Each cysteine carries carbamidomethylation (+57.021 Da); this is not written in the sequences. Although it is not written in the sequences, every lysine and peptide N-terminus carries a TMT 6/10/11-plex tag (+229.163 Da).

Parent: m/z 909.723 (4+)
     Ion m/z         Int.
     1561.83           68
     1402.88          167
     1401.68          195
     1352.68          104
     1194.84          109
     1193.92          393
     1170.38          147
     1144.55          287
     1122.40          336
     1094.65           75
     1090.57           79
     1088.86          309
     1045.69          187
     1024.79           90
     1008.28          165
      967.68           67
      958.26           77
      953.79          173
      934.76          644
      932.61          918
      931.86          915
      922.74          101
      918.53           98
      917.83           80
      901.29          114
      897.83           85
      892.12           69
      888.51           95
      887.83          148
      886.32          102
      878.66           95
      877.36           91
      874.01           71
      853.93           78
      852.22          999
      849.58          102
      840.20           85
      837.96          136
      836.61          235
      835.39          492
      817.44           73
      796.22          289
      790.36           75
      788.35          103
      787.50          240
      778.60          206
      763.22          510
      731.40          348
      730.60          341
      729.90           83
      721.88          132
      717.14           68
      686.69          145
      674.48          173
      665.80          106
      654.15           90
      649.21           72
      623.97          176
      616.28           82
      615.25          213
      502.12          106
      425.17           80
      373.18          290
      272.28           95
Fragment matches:
- y2+, 272.28
- y3+, 373.18
- y4+, 502.12
- y5+, 615.25
- y7+, 835.39
- y10+, 1090.57
- y14++, 790.36
- y16++, 887.83
- y17++, 967.68
- y19++, 1088.86
- b3+, 787.50
- b7++, 623.97
- b8++, 674.48
- b9++, 731.40
- b11++, 852.22
- b12++, 931.86
- b15++, 1094.65
- b16++, 1144.55
- b17++, 1193.92
- b21++, 1401.68
- y7-H2O+, 817.44
- y14-H2O+, 1561.83
- y16-H2O++, 878.66
- y5+ isotope, 616.28
- b3+ isotope, 788.35
Proposed sequence: KEACEAVTILECPPMVVCGVVGYIETPR
Match probability: 0.99
PTMs: only the fixed ones; Molecular formula: C153[13C]8H265N37[15N]2O47S4; Monoisotopic mass: 3634.8637 Da; Intensity explained: 47%; Bonds covered: 16 of 27; Protein: 60S ribosomal protein L3 (PAPYR_9099, A0ABQ8UBZ4); Species: Paratrimastix pyriformis

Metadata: Origin (species): Paratrimastix pyriformis. Sample conditions: material: cells; tmt channels: differential centrifugation subcellular fractions (LOPIT). Proteins were proteolysed with trypsin. Spectra from Orbitrap Fusion, fragmentation method CID. MS2 resolution: low (0.5 m/z tolerance).